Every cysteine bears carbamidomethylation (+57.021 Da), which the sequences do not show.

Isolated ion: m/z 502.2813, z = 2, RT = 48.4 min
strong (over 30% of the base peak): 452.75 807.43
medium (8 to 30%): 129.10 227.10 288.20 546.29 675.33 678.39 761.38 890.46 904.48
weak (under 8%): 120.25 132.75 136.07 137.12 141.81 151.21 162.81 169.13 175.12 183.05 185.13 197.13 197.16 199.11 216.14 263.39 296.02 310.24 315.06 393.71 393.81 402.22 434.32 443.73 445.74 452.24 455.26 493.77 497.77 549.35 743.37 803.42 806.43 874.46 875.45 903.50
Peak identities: a2 at 169.13, y1 at 185.13, b2 at 197.13, int. PE-CO at 199.11, int. PE at 227.10, y3 at 434.32, y7 2+ at 452.75, p-NH3 2+ at 493.77, y4 at 549.35, y5 at 678.39, y6 at 807.43, y7 at 904.48
Proposed peptide: VPEEDLK(+8)R(+10)
Probability: 99%
Molecular formula: C30[13C]12H72N6[15N]6O15
Precursor mass error: +1.6 ppm
Matched intensity: 51%
Bonds covered: 6 of 7
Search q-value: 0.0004
Taxon: Homo sapiens
Residues whose order the peaks leave open: L6-K7

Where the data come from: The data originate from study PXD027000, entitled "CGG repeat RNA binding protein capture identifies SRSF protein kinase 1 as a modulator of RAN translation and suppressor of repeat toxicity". The material is from Homo sapiens. Experimental condition: strain: HEK293T; material: cells; extract: FLAG pull-down of PP7-tagged RNA. The proteins underwent trypsin digestion. Instrument: Orbitrap Fusion (fragmentation by HCD).